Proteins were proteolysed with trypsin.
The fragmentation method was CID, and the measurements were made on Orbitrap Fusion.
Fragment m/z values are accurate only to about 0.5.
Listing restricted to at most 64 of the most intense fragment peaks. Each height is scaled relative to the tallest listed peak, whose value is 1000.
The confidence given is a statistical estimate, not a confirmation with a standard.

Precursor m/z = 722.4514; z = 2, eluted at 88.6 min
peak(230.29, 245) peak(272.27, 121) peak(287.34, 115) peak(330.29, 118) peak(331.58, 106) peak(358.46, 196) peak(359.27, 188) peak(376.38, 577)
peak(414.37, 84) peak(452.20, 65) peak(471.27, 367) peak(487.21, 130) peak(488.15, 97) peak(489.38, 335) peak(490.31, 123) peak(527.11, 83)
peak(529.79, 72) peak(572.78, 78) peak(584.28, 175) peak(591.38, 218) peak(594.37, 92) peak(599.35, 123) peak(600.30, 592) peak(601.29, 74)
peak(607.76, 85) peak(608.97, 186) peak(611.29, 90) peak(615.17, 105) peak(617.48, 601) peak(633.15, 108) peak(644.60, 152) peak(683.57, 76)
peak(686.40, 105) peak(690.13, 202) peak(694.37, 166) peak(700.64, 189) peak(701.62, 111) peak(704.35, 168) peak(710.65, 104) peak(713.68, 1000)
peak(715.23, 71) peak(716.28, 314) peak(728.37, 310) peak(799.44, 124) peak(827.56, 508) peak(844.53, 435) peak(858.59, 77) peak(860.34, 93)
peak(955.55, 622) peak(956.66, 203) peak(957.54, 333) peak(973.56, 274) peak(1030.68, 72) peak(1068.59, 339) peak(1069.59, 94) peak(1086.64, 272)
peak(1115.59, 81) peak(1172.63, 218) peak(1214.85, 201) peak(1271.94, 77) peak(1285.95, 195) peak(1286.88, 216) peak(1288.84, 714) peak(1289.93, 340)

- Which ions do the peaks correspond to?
  - y1 +K[TMT6plex], 376.38
- y2 +I, 489.38
- y3 +Q, 617.48
- y4 +V, 716.28
- y5 +Q, 844.53
- y6 +E, 973.56
- y6^2+, 487.21
- y7 +L, 1086.64
- b3 +[TMT6plex]-GAL, 471.27
- b4 +E, 600.30
- b5 +Q, 728.37
- b6 +V, 827.56
- b7 +Q, 955.55
- b8 +I, 1068.59
- y3-H2O, 599.35
- a2, 330.29
- a6, 799.44
- precursor-H2O^2+, 713.68
- y2 M+1, 490.31
- b4 M+1, 601.29
- b7 M+1, 956.66

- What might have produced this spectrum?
  [TMT6plex]-GALEQVQIK[TMT6plex]
Confidence: 0.99

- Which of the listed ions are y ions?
  y1, y2, y3, y4, y5, y6 and y7.